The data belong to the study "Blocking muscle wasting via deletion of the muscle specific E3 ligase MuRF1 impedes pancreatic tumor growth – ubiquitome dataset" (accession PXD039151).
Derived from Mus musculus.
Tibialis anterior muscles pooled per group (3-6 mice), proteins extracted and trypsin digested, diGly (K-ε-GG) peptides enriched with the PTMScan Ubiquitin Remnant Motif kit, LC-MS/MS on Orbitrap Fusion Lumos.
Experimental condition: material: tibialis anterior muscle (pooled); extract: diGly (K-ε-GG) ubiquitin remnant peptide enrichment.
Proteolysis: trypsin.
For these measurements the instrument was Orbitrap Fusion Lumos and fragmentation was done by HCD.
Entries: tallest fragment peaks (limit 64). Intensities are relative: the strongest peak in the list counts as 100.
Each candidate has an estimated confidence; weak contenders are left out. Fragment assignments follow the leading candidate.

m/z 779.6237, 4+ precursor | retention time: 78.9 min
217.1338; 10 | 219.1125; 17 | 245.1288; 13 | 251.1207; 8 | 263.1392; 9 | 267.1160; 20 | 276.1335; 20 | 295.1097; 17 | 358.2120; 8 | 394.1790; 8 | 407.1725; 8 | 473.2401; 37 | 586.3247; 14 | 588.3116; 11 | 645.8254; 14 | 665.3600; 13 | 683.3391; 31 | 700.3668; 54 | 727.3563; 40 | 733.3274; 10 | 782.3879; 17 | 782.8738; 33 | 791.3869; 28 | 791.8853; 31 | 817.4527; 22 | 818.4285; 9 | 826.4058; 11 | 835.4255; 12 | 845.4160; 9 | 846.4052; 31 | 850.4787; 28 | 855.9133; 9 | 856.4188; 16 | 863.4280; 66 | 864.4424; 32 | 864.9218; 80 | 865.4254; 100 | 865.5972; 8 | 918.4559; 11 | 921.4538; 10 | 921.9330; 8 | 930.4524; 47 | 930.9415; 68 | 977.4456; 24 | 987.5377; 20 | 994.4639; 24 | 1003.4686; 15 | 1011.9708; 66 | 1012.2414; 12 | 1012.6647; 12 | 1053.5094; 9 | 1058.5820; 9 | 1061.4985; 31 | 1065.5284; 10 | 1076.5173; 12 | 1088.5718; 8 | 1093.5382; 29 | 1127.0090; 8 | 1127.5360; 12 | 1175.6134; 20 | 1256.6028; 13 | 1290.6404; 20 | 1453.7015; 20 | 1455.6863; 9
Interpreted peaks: 665.36 (y6) | 850.48 (y8 +GK) | 987.54 (y9 +H) | 1088.57 (y10 +T) | 1175.61 (y11 +S) | 588.31 (y11^2) | 1290.64 (y12 +D) | 645.83 (y12^2) | 1453.70 (y13 +Y) | 727.36 (y13^2) | 791.39 (y14^2 +Q) | 864.92 (y15^2 +F) | 1011.97 (y17^2 +YM) | 1061.50 (y18^2 +V) | 245.13 (b2 +PF) | 358.21 (b3 +I) | 473.24 (b4 +D) | 586.32 (b5 +L) | 700.37 (b6 +N) | 863.43 (b7 +Y) | 994.46 (b8 +M) | 1093.54 (b9 +V) | 1256.60 (b10 +Y) | 782.39 (y14-H2O^2) | 782.87 (y14-NH3^2) | 855.91 (y15-H2O^2) | 921.93 (y16-NH3^2) | 1003.47 (y17-NH3^2) | 683.34 (b6-NH3) | 845.42 (b7-H2O) | 846.41 (b7-NH3) | 977.45 (b8-NH3) | 1076.52 (b9-NH3) | 217.13 (a2) | 263.14 (int(VY)) | 267.12 (int(YM-CO)) | 276.13 (int(FQ)) | 295.11 (int(YM)) | 394.18 (int(YMV)) | 407.17 (int(MFQ)) | 791.89 (y14^2 iso1) | 856.42 (y15-H2O^2 iso1) | 865.43 (y15^2 iso1)
What it could be: {"PFIDLNYMVYMFQYDSTHGKFNGTVK": "99%"}
Chemical formula: C145H207N33O40S2; Calculated monoisotopic mass: 3114.4620 Da; Matched intensity: 76%; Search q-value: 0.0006; Observed mass: 3114.466 Da; Termini: one end was not made by the enzyme